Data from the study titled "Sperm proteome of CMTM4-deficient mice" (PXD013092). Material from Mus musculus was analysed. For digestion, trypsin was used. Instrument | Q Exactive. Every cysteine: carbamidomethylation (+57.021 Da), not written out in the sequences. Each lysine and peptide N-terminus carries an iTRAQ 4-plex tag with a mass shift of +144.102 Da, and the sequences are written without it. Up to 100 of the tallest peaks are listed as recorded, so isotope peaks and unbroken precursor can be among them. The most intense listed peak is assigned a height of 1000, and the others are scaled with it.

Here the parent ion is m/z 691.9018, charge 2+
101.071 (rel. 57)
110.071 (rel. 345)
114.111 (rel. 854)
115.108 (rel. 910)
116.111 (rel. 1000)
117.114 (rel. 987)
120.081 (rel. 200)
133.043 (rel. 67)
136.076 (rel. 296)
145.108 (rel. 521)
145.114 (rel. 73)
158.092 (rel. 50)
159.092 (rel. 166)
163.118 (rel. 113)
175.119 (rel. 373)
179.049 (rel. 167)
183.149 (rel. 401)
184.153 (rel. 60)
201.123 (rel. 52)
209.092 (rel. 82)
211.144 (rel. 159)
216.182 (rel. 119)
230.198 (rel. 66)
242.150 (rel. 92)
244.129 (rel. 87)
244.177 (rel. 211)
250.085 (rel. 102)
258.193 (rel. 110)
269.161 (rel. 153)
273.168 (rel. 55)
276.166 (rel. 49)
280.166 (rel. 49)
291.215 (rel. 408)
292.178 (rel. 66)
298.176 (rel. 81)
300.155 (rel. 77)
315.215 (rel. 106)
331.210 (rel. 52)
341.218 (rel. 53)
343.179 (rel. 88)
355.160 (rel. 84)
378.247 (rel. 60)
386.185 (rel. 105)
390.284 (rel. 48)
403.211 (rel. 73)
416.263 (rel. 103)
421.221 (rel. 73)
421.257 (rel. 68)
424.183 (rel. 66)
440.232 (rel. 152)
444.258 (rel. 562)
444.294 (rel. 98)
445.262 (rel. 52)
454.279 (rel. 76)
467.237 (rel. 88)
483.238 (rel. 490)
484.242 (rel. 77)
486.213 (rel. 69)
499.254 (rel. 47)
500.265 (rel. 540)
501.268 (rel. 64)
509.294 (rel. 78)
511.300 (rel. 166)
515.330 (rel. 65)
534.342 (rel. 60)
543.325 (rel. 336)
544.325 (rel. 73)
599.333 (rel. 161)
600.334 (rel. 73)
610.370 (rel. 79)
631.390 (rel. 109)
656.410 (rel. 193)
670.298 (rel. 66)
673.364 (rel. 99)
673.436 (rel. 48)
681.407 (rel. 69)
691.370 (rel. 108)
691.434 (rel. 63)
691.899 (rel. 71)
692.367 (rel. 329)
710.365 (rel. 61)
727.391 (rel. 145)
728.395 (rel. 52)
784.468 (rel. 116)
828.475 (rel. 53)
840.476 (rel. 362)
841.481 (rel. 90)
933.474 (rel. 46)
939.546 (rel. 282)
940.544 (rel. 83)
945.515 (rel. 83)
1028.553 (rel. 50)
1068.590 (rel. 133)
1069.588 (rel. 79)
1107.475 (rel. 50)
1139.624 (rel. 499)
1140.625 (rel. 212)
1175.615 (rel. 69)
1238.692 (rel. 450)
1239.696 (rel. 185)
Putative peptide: VAEVLQVPPMR, 0.99
Modified residues: only the fixed ones
Elemental formula: C59[13C]3H107N16[15N]O16S
Calculated mass: 1381.7873 Da
Precursor mass error: +1.2 ppm
Explained intensity: 61%
Bonds covered: 9 of 10
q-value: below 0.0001
From protein: NADH dehydrogenase [ubiquinone] flavoprotein 2, mitochondrial (Ndufv2, Q9D6J6)
Protein's organism: Mus musculus
Measured neutral mass: 1381.789 Da
Fragment matches: 101.071 -> immonium Q, 114.111 -> reporter, 115.108 -> reporter, 116.111 -> reporter, 117.114 -> reporter, 145.108 -> tag ion, 158.092 -> y(1)-NH3, 175.119 -> y(1), 216.182 -> a(1), 244.177 -> b(1), 300.155 -> AEV internal, 315.215 -> b(2), 341.218 -> VLQ internal, 386.185 -> y(3)-NH3, 403.211 -> y(3), 416.263 -> a(3), 444.258 -> b(3), 445.262 -> b(3) isotope, 483.238 -> y(4)-NH3, 484.242 -> y(4)-NH3 isotope, 500.265 -> y(4), 501.268 -> y(4) isotope, 515.330 -> a(4), 543.325 -> b(4), 544.325 -> b(4) isotope, 599.333 -> y(5), 600.334 -> y(5) isotope, 656.410 -> b(5), 691.899 -> precursor++, 710.365 -> y(6)-NH3, 727.391 -> y(6), 728.395 -> y(6) isotope, 784.468 -> b(6), 840.476 -> y(7), 841.481 -> y(7) isotope, 939.546 -> y(8), 940.544 -> y(8) isotope, 1068.590 -> y(9), 1069.588 -> y(9) isotope, 1139.624 -> y(10), 1140.625 -> y(10) isotope